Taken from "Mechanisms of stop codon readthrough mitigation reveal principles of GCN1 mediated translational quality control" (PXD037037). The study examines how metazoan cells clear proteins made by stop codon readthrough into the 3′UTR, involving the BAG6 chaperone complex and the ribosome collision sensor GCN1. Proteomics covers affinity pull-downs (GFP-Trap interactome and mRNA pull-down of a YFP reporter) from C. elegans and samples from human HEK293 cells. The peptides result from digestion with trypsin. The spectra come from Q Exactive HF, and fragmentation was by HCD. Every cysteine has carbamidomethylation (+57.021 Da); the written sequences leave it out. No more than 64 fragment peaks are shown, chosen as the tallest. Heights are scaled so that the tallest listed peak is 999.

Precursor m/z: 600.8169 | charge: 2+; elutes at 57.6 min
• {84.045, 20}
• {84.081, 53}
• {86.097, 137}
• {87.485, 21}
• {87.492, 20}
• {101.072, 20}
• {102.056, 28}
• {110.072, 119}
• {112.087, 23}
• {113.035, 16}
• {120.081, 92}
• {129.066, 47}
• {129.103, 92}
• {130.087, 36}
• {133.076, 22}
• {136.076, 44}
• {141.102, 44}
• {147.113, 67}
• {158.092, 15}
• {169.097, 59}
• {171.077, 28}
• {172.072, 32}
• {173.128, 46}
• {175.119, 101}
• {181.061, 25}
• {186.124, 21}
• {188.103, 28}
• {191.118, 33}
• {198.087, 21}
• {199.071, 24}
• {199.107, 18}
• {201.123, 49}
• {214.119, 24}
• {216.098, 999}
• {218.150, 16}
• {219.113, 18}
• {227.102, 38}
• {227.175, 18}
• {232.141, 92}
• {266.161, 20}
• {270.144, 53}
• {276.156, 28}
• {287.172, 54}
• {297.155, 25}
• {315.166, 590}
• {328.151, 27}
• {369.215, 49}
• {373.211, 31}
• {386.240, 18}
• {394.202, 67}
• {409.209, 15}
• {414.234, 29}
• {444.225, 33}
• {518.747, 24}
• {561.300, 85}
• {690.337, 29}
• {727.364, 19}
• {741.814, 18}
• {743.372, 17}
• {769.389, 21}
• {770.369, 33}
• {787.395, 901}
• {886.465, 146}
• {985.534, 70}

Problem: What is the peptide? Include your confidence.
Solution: {"TNVVPETVEGR": "99%"}

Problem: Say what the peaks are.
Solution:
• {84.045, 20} [E-H2O immonium]
• {84.081, 53} [?]
• {86.097, 137} [?]
• {87.485, 21} [?]
• {87.492, 20} [?]
• {101.072, 20} [?]
• {102.056, 28} [E immonium]
• {110.072, 119} [?]
• {112.087, 23} [R-NH3 immonium]
• {113.035, 16} [?]
• {120.081, 92} [?]
• {129.066, 47} [?]
• {129.103, 92} [?]
• {130.087, 36} [?]
• {133.076, 22} [?]
• {136.076, 44} [?]
• {141.102, 44} [?]
• {147.113, 67} [?]
• {158.092, 15} [y1-NH3+]
• {169.097, 59} [?]
• {171.077, 28} [?]
• {172.072, 32} [?]
• {173.128, 46} [int. TV-CO]
• {175.119, 101} [y1+]
• {181.061, 25} [?]
• {186.124, 21} [int. NV-CO]
• {188.103, 28} [a2+]
• {191.118, 33} [?]
• {198.087, 21} [b2-H2O+]
• {199.071, 24} [b2-NH3+]
• {199.107, 18} [int. PE-CO]
• {201.123, 49} [int. TV]
• {214.119, 24} [int. NV]
• {216.098, 999} [b2+]
• {218.150, 16} [?]
• {219.113, 18} [?]
• {227.102, 38} [int. PE]
• {227.175, 18} [?]
• {232.141, 92} [y2+]
• {266.161, 20} [?]
• {270.144, 53} [?]
• {276.156, 28} [?]
• {287.172, 54} [a3+]
• {297.155, 25} [b3-H2O+]
• {315.166, 590} [b3+]
• {328.151, 27} [int. PET]
• {369.215, 49} [?]
• {373.211, 31} [?]
• {386.240, 18} [a4+]
• {394.202, 67} [y7++]
• {409.209, 15} [?]
• {414.234, 29} [b4+]
• {444.225, 33} [?]
• {518.747, 24} [?]
• {561.300, 85} [y5+]
• {690.337, 29} [y6+]
• {727.364, 19} [?]
• {741.814, 18} [?]
• {743.372, 17} [?]
• {769.389, 21} [y7-H2O+]
• {770.369, 33} [y7-NH3+]
• {787.395, 901} [y7+]
• {886.465, 146} [y8+]
• {985.534, 70} [y9+]

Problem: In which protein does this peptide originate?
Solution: Neuroglian (sax-7, Q53U87, Caenorhabditis elegans), residues 846 to 856.

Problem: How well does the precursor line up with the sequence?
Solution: The theoretical value, m/z 600.8146, yields a relative error of +3.9 ppm.